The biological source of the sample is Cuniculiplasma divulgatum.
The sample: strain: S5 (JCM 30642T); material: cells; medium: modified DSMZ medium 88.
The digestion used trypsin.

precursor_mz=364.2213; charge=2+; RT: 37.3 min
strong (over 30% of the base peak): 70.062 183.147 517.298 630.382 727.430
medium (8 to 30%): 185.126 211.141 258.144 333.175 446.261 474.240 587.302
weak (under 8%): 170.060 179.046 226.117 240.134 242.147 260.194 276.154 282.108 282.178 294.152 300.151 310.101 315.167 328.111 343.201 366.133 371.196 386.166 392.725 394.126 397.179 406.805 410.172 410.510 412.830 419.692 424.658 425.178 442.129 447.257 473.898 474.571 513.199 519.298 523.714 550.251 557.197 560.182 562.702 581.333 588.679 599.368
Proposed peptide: PIALGEK
Estimated probability: 99%
Precursor mass error: +0.6 ppm; Matched intensity: 67%; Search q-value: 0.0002; Protein: Peroxiredoxin (CPM_1688, A0A1N5W8P0); Residues: 2-8; Order not fixed by the main ion series: none
Marked peaks:
727.43: parent+
517.30: y5+
630.38: y6+
183.15: a2+
333.18: y3+
258.14: y2-H2O+
446.26: y4+
211.14: b2+
185.13: int(IA)
282.18: b3+
276.15: y2+
242.15: int(ALG)
315.17: y3-H2O+
581.33: b6+